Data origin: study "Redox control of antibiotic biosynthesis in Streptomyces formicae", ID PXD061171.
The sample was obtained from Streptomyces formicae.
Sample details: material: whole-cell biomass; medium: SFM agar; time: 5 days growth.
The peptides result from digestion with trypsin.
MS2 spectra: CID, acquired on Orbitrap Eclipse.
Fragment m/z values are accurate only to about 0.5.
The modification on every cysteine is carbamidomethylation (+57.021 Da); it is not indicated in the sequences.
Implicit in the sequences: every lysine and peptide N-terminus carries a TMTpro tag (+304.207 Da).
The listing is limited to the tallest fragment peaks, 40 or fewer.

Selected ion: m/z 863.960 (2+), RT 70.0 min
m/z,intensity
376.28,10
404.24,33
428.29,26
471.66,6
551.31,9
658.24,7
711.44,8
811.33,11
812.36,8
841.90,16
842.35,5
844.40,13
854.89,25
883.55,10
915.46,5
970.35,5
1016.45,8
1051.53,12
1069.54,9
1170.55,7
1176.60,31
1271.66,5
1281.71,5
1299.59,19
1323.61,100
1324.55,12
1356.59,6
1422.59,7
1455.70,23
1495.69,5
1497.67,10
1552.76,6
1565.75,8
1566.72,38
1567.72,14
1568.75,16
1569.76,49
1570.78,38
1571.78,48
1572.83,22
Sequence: VFCTASVTEGVPR
Reliability: 0.99
Bonds covered: 12 of 12; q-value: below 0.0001; Neutral mass: 1725.905 Da; Order not shown by the fragments: none
Peaks accounted for:
m/z 376.28: a1
m/z 404.24: b1
m/z 428.29: y4
m/z 551.31: b2
m/z 658.24: y6
m/z 711.44: b3
m/z 812.36: b4
m/z 844.40: y8
m/z 854.89: prec-H2O^2
m/z 883.55: b5
m/z 915.46: y9
m/z 970.35: b6
m/z 1016.45: y10
m/z 1051.53: b7-H2O
m/z 1069.54: b7
m/z 1170.55: b8
m/z 1176.60: y11
m/z 1271.66: a9
m/z 1281.71: b9-H2O
m/z 1299.59: b9
m/z 1323.61: y12
m/z 1324.55: y12 iso1
m/z 1356.59: b10
m/z 1455.70: b11
m/z 1552.76: b12